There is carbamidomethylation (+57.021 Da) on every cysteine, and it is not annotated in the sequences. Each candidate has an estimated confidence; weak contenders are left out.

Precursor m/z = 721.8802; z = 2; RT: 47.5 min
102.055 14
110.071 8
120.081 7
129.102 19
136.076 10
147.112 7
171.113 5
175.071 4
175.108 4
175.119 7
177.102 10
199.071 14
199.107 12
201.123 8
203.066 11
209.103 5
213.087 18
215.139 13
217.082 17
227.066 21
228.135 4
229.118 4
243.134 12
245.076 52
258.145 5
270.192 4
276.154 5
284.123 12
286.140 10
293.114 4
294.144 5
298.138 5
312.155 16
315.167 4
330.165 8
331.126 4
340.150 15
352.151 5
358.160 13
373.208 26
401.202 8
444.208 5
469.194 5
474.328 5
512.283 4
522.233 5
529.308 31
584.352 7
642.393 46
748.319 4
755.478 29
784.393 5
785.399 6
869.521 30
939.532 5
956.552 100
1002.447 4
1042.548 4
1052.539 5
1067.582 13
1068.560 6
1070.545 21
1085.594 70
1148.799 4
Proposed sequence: EDIESNLLRPTGV - very strong
Precursor mass error: +3.2 ppm | Cleavages seen: 10 of 12 | Species: Homo sapiens | Observed mass: 1441.746 Da | Stretches of unproven order: E1-D2, G12-V13
Identified fragments: y9 at 956.552; y10 at 1085.594; b2 at 245.076; y6 at 642.393; y5 at 529.308; y8 at 869.521; y7 at 755.478; y4 at 373.208; b2-18 at 227.066; b9 at 1070.545; a2 at 217.082; b3-18 at 340.150; a1 at 102.055; b3 at 358.160; int. IE-28 at 215.139; y10-18 at 1067.582; int. IE at 243.134; int. PT at 199.107; int. DI-28 at 201.123; a3 at 330.165; y10-17 at 1068.560; y3-18 at 258.145; y9-17 at 939.532; int. IESN at 444.208; b9-18 at 1052.539; y3 at 276.154; b4-18 at 469.194; int. PT-28 at 171.113; int. ESN at 331.126; int. SNL at 315.167; int. LR at 270.192; a9 at 1042.548; y5-17 at 512.283; int. NL at 228.135; y2 at 175.108; int. DI at 229.118

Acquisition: Organism: Homo sapiens. Precursor fragmentation: HCD.